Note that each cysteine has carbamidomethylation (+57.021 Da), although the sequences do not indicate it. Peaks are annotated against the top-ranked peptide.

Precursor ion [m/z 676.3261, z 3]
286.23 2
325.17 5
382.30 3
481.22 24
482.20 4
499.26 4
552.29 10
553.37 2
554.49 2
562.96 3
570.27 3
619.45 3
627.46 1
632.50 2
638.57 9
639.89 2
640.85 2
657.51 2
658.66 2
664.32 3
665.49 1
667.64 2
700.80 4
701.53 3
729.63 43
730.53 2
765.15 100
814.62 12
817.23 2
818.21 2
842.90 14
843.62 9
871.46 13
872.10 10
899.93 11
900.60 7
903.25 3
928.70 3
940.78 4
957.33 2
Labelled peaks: 903.25 [y7], 700.80 [y12++], 729.63 [y13++ +G], 765.15 [y14++ +A], 814.62 [y15++ +V], 842.90 [y16++ +G], 871.46 [y17++ +G], 899.93 [y18++ +G], 928.70 [y19++ +G], 619.45 [y19+++], 638.57 [y20+++ +G], 499.26 [b8], 570.27 [b9 +A], 562.96 [b15++], 325.17 [b6-H2O], 382.30 [b7-H2O], 481.22 [b8-H2O], 552.29 [b9-H2O], 482.20 [b8-H2O iso1], 553.37 [b9-H2O iso1]
Putative peptide: GGGGGGGVAGGGNLRPWECSPK, 99%
Theoretical neutral mass: 2025.9439 Da
Error: +6.2 ppm
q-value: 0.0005
Neutral mass: 2025.956 Da

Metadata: The sample derives from Oryza sativa. The sample: material: undifferentiated cultured cells; extract: tryptic digest; fraction: IEF fraction 5. Enzymatic digestion was performed using trypsin. Which instrument? LTQ Orbitrap. The fragment scans are low resolution (about ±0.5 m/z).